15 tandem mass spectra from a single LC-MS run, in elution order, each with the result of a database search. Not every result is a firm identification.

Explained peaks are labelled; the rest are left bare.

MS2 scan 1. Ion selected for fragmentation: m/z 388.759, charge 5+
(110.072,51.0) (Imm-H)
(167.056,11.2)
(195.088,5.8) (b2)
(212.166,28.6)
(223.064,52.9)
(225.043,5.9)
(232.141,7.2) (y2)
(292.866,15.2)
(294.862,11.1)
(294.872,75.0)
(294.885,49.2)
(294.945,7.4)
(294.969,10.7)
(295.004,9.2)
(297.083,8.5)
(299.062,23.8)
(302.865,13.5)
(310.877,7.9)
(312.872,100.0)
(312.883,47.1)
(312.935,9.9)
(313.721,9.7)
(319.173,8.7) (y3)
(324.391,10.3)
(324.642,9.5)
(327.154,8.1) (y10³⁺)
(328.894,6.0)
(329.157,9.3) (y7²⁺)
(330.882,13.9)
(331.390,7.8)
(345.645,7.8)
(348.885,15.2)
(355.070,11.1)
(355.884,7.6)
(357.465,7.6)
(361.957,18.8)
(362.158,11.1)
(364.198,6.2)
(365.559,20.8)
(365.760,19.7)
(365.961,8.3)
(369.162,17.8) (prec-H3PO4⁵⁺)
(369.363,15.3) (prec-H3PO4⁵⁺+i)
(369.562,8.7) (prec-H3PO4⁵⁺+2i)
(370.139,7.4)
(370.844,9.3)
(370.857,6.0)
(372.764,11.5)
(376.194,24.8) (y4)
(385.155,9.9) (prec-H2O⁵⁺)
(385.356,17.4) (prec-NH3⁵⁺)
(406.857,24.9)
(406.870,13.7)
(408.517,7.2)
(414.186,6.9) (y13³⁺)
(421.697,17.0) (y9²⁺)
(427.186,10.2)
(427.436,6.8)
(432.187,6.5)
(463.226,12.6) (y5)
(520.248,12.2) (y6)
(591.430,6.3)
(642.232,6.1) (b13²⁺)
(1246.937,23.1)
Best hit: HGS[+79.9663]GSGHSSSHGQHGSGSGR
Probability: 25%
Alternative assignments: HGSGSGHS[+79.9663]SSHGQHGSGSGR (25%); HGSGSGHSS[+79.9663]SHGQHGSGSGR (20%); HGSGS[+79.9663]GHSSSHGQHGSGSGR (15%)

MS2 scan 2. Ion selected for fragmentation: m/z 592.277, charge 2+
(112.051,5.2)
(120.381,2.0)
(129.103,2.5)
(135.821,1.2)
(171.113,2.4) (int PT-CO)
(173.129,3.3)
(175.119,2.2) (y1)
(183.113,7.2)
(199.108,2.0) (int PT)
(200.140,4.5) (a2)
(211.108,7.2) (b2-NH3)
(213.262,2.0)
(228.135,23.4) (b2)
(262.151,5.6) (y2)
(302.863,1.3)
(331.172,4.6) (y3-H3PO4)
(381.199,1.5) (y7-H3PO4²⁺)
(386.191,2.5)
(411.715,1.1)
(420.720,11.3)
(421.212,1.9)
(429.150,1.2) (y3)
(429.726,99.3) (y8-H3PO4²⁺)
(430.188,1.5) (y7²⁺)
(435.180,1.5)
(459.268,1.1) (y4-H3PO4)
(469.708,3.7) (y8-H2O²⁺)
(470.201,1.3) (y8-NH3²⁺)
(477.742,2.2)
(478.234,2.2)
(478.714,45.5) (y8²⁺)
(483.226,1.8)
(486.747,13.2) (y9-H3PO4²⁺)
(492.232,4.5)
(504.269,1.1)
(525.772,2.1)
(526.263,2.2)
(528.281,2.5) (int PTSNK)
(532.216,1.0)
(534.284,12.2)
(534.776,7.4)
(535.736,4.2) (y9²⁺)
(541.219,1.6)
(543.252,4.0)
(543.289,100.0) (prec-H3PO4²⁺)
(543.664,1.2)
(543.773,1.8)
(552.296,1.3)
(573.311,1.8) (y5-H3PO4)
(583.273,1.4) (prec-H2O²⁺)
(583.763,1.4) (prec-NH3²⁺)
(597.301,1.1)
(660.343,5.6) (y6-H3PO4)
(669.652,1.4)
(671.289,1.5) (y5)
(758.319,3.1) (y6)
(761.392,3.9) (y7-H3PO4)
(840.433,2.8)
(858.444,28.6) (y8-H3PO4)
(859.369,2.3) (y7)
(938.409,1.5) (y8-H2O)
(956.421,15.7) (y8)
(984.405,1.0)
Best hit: LNPTSNKS[+79.9663]SR
Probability: 95%

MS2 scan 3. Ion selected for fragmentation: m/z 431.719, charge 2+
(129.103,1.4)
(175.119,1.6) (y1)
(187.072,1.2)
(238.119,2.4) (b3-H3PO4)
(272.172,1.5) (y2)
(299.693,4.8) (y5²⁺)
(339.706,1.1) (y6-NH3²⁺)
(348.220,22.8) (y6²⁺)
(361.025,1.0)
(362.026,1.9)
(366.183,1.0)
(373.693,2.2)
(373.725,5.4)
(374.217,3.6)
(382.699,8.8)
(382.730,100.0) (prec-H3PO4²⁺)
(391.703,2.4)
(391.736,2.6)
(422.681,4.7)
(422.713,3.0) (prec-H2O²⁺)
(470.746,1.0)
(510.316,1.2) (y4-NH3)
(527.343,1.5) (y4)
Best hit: S[+79.9663]PAVRPR
Probability: 99%

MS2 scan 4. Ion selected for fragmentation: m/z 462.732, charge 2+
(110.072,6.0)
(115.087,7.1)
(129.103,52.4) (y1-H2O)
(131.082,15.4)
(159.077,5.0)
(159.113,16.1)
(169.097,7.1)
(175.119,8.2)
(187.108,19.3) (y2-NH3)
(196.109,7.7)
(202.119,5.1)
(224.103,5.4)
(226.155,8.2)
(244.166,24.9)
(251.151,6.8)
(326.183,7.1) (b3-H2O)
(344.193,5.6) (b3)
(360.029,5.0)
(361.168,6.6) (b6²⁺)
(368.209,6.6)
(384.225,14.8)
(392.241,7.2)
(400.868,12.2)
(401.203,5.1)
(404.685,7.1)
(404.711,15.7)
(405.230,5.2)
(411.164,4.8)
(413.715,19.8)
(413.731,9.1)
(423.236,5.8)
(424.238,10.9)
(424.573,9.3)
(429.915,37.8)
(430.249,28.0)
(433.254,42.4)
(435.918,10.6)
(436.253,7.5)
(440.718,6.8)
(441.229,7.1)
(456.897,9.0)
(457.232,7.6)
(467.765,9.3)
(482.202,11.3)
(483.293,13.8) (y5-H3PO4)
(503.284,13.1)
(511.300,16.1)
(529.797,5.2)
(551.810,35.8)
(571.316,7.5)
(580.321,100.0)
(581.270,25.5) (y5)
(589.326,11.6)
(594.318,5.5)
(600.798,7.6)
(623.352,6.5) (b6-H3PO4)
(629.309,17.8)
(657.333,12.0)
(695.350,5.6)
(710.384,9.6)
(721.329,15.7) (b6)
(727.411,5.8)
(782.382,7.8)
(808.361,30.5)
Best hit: KNTT[+79.9663]VPGK
Probability: 80%

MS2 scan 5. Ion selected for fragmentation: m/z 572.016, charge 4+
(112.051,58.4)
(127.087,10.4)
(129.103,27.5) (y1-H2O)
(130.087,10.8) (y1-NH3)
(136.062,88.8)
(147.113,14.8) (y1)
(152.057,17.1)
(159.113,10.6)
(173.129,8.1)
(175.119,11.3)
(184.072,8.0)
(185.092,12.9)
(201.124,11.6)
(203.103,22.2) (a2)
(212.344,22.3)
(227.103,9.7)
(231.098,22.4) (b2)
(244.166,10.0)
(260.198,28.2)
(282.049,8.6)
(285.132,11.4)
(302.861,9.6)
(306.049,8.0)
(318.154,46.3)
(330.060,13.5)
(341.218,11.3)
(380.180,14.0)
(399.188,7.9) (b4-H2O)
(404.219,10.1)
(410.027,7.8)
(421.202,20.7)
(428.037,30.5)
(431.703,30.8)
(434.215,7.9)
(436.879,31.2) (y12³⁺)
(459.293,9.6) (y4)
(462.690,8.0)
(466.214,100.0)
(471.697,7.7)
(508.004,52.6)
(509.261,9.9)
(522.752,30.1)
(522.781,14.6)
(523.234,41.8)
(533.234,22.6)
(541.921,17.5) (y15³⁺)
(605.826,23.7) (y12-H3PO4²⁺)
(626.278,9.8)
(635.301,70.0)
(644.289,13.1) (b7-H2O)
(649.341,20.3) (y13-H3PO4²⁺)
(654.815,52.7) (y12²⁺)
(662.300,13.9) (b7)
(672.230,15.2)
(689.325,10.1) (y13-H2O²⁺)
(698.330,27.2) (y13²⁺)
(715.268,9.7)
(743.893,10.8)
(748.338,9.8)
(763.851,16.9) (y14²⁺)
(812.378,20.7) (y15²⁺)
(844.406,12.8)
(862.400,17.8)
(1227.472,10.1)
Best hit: TESVTSGPMSPEGS[+79.9663]PSKSPSKK
Probability: 60%
Alternative assignments: TESVTSGPMSPEGSPSKS[+79.9663]PSKK (20%); TESVTSGPMSPEGSPS[+79.9663]KSPSKK (10%)

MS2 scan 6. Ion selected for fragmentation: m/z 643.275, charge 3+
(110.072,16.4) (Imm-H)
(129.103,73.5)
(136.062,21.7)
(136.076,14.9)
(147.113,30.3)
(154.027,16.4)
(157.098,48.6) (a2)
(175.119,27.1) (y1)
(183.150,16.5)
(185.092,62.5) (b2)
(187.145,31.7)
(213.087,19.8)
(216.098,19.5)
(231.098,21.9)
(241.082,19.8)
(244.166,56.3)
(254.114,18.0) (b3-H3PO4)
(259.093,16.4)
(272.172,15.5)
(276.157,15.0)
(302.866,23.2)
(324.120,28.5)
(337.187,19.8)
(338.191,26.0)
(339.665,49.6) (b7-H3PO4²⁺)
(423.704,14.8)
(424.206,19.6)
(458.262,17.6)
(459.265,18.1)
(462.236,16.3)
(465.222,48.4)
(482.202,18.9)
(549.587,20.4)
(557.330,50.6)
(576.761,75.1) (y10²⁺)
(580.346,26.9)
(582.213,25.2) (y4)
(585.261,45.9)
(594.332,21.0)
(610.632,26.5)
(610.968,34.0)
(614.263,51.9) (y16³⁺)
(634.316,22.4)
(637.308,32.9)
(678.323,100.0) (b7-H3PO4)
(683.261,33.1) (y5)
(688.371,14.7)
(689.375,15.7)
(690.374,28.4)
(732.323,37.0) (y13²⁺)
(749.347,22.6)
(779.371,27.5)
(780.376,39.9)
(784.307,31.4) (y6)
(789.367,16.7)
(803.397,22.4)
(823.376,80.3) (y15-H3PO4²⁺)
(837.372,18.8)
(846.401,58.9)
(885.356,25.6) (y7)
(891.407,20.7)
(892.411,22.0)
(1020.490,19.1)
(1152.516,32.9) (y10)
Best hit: SPS[+79.9663]LSSHPGLTTTC[+57.0215]C[+57.0215]SR
Probability: 95%

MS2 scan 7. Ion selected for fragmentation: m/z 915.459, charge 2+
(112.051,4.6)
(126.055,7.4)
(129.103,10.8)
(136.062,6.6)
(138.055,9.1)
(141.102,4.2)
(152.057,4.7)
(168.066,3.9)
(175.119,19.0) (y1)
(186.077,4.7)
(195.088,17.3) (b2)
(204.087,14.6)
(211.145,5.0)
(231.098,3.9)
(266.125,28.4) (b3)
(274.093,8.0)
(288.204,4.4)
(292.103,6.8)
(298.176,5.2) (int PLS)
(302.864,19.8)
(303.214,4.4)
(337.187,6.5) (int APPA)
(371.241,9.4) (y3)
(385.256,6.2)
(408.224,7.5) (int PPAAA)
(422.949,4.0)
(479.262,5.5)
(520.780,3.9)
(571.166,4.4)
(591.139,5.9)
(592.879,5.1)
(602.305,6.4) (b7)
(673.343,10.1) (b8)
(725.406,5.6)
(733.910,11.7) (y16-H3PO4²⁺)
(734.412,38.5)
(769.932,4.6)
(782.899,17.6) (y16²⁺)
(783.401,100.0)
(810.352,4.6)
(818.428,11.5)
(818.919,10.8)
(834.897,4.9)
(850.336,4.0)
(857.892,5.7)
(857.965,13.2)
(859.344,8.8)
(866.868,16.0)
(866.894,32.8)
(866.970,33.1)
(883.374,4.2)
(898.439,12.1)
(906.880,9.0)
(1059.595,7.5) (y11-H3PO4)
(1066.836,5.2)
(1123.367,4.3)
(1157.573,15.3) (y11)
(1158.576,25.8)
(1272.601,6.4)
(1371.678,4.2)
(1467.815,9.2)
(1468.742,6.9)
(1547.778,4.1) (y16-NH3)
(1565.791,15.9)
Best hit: GHAPPAAAPGPAPLSS[+79.9663]PVR
Probability: 70%
Alternative assignments: GHAPPAAAPGPAPLS[+79.9663]SPVR (15%)

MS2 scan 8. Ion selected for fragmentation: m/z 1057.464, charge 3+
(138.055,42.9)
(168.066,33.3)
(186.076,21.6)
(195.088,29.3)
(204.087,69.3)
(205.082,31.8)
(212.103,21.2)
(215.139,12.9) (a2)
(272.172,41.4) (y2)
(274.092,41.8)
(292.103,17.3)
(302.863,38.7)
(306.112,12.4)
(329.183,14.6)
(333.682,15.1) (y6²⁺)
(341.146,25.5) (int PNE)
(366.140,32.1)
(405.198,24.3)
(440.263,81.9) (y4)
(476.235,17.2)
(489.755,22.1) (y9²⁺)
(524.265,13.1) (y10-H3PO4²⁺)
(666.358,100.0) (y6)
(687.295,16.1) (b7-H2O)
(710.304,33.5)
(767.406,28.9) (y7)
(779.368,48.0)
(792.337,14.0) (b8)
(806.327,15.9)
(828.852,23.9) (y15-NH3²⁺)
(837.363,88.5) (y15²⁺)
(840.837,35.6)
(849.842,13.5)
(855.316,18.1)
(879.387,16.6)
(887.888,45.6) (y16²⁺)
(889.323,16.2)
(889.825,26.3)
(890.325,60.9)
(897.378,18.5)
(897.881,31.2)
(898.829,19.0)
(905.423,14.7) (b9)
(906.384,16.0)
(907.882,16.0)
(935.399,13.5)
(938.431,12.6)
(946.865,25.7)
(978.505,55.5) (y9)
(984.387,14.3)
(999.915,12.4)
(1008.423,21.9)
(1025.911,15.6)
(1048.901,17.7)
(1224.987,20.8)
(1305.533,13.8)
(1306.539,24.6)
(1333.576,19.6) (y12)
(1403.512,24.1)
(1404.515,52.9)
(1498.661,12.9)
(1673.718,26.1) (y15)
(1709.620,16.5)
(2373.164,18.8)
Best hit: ELSSSNSSLSSTSETPNESTS[+79.9663]PNTPEPAPR
Probability: 80%
Alternative assignments: ELSSSNSSLSSTSETPNES[+79.9663]TSPNTPEPAPR (5%)

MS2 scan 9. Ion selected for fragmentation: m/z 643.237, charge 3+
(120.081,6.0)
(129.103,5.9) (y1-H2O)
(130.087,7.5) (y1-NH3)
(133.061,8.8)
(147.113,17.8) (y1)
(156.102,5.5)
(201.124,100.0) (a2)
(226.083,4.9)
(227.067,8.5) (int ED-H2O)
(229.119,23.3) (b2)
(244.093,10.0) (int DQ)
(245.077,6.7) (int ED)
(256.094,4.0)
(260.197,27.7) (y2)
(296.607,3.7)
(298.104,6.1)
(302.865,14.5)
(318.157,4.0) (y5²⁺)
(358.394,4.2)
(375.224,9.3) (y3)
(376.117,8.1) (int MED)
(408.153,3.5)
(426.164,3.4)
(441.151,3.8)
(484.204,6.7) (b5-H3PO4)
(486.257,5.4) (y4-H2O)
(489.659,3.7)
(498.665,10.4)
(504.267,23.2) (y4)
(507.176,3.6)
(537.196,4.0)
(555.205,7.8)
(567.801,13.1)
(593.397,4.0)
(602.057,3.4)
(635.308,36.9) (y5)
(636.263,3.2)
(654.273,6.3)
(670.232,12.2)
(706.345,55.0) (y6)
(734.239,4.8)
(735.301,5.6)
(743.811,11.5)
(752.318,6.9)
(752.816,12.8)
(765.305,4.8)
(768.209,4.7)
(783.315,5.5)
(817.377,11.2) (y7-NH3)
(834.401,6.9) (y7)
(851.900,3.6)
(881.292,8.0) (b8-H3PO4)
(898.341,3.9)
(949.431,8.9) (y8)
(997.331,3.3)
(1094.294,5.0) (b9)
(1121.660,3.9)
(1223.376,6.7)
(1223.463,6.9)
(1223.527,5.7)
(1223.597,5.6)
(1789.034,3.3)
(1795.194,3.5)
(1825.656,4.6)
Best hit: DIGS[+79.9663]ES[+79.9663]TEDQAMEDIK
Probability: 60%
Alternative assignments: DIGS[+79.9663]EST[+79.9663]EDQAMEDIK (25%); DIGSES[+79.9663]T[+79.9663]EDQAMEDIK (15%)

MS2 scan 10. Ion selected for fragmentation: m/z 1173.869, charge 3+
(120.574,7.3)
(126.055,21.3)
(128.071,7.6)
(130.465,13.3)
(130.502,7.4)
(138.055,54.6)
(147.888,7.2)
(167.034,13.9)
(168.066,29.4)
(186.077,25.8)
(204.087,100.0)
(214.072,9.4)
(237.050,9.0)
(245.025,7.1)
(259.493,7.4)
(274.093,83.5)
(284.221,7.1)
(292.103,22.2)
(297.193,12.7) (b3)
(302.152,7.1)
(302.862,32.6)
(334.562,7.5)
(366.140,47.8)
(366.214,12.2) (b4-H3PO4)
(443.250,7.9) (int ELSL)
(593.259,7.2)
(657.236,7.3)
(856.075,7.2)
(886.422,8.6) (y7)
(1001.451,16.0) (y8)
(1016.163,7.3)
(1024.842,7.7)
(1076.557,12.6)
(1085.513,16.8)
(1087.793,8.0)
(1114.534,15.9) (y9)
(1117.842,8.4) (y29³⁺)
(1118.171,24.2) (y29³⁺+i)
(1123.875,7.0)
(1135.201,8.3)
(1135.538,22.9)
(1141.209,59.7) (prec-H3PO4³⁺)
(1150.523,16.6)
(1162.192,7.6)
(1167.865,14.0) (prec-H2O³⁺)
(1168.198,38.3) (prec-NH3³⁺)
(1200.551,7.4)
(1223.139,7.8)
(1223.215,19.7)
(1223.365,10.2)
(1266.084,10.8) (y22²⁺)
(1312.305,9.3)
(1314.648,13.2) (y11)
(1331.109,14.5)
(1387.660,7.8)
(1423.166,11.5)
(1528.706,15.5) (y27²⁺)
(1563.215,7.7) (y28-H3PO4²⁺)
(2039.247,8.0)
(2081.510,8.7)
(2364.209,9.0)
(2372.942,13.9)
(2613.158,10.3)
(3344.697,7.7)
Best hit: APKS[+79.9663]PDALESAQSEEEVDELSLIDHNEIMSR
Probability: 60%

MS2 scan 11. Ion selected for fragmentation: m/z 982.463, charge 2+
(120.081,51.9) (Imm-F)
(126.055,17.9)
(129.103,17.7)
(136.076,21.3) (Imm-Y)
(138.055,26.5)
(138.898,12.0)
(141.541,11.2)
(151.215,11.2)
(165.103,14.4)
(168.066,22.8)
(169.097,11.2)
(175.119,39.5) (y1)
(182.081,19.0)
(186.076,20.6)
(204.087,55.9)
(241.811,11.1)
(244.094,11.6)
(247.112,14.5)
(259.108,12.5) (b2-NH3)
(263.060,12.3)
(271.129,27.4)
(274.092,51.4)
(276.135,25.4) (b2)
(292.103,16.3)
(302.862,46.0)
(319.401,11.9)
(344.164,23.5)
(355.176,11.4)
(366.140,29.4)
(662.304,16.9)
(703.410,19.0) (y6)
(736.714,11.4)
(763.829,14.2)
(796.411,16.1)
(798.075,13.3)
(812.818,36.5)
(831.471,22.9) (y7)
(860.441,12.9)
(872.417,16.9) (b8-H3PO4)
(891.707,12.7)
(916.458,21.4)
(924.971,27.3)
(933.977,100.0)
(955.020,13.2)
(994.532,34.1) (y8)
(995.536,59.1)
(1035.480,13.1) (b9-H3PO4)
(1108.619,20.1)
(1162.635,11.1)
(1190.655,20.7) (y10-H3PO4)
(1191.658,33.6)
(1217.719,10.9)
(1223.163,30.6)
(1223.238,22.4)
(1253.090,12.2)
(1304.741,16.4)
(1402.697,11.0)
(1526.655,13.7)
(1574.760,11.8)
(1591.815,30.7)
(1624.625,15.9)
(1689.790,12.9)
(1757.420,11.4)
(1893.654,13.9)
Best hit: FQDGDLT[+79.9663]LYQSNTILR
Probability: 90%

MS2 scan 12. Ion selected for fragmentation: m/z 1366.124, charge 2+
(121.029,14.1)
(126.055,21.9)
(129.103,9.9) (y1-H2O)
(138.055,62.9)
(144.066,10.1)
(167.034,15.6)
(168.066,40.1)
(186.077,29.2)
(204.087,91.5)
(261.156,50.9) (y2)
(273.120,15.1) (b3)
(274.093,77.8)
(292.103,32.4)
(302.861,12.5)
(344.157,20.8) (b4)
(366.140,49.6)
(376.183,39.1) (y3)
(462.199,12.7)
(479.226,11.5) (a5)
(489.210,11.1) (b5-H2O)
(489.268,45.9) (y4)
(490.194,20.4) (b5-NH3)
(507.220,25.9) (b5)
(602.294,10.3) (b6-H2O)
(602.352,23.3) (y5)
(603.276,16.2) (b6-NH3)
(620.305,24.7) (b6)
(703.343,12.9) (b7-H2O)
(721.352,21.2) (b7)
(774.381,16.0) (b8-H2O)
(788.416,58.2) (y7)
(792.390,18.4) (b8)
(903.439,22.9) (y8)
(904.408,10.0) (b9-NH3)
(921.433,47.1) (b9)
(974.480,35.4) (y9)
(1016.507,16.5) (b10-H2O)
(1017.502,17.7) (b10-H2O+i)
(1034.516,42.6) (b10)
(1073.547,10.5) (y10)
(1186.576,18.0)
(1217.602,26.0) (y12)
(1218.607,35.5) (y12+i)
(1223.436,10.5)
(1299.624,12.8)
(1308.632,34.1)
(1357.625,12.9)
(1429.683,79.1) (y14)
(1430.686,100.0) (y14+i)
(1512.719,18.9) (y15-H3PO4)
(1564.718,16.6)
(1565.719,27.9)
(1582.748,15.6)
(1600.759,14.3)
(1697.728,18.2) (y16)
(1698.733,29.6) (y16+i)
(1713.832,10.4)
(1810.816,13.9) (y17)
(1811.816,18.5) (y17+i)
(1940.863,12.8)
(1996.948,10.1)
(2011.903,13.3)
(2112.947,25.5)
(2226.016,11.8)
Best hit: TGNAYLTAELST[+79.9663]PDGSVADGEILDNK
Probability: 95%

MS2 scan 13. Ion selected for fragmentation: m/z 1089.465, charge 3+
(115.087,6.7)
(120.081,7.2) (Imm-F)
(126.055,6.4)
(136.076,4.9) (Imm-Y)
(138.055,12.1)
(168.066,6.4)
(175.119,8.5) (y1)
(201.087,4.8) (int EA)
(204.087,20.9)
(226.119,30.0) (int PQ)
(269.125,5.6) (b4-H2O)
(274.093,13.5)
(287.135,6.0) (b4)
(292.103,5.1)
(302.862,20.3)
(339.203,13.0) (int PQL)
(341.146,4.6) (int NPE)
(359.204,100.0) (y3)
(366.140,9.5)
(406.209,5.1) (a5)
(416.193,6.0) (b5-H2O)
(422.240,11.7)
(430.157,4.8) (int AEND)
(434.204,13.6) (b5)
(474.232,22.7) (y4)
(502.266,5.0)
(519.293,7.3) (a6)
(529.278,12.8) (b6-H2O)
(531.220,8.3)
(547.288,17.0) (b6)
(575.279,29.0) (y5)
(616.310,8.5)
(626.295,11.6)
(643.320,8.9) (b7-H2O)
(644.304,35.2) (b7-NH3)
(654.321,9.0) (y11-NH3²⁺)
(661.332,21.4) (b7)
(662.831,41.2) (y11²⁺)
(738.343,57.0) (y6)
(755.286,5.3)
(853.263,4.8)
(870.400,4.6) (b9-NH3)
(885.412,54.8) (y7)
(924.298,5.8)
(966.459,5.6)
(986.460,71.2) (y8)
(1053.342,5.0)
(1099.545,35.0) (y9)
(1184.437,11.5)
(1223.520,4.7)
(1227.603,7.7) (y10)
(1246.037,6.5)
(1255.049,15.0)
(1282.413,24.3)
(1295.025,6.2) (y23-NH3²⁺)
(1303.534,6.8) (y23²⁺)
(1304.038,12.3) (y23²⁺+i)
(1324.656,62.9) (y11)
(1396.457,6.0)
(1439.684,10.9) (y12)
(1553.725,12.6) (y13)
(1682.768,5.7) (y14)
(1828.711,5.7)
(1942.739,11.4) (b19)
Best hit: AGSAFLNPEGDS[+79.9663]GTEAENDPQLTFYTDPSR
Probability: 70%
Alternative assignments: AGSAFLNPEGDSGT[+79.9663]EAENDPQLTFYTDPSR (30%)

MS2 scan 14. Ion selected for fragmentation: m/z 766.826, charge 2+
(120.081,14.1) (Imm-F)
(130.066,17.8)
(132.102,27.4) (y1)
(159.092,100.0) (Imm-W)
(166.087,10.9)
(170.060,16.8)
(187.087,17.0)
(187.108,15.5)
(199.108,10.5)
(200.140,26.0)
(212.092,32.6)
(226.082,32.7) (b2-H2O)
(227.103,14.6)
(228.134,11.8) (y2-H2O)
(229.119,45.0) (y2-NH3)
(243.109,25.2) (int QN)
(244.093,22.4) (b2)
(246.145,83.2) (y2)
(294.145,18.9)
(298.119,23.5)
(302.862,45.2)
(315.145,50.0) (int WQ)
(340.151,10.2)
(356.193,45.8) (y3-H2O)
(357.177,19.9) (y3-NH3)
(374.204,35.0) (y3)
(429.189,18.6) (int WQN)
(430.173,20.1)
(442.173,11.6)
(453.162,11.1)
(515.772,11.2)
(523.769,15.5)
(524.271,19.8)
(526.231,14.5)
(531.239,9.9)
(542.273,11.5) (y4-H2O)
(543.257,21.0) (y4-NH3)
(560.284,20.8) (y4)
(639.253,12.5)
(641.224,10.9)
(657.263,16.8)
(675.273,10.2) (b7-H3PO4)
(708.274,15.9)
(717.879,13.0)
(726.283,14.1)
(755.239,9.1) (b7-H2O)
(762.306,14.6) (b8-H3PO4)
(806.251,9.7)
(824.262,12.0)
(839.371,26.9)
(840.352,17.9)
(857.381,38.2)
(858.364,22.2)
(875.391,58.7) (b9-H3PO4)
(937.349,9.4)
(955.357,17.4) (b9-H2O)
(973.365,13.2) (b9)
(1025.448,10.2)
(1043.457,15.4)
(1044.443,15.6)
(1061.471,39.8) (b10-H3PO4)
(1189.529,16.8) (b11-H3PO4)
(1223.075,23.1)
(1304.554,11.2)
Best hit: ENFS[+79.9663]GGTSLWQNI
Probability: 75%
Alternative assignments: ENFSGGT[+79.9663]SLWQNI (15%)

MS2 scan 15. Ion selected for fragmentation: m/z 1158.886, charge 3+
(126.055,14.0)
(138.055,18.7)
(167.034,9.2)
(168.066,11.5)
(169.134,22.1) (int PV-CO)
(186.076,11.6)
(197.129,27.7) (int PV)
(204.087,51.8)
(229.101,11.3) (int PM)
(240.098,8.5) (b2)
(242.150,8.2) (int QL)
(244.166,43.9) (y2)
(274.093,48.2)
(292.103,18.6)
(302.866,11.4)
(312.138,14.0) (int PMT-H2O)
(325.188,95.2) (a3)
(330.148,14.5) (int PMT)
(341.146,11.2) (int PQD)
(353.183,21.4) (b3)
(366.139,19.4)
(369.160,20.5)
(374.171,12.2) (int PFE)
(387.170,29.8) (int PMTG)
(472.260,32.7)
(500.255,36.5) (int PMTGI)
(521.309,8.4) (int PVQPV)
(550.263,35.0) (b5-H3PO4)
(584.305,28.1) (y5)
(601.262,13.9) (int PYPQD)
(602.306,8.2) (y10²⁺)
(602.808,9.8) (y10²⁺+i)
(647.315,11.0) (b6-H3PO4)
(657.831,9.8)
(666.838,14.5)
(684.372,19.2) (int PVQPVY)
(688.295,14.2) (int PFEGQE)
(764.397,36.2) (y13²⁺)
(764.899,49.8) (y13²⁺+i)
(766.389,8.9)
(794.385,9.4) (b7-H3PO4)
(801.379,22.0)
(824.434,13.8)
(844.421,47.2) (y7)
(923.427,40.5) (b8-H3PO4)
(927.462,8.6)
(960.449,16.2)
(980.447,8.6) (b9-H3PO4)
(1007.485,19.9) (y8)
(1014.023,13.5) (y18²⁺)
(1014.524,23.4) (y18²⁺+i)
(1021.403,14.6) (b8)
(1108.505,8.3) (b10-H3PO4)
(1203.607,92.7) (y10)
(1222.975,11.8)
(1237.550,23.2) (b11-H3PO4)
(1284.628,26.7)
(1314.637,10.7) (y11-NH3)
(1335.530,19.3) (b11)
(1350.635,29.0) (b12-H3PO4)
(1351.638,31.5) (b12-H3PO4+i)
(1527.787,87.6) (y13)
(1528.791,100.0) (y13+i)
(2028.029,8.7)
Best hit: [-17.0265]-QQLQS[+79.9663]PFEGQEIPMTGIPVQPVYPYPQDPK
Probability: 99%

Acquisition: The origin of the sample is Homo sapiens. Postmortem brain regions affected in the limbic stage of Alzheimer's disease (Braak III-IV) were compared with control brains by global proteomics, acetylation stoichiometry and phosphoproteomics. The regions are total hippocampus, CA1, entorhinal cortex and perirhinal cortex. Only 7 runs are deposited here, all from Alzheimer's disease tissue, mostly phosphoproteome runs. Conditions of this sample: material: brain tissue, entorhinal cortex; clinical group: Alzheimer's disease (Braak stage III-IV); extract: Fe(III)-IMAC phosphopeptide enrichment. The protein sample was treated with trypsin for digestion. MS2 spectra: HCD, acquired on Q Exactive HF.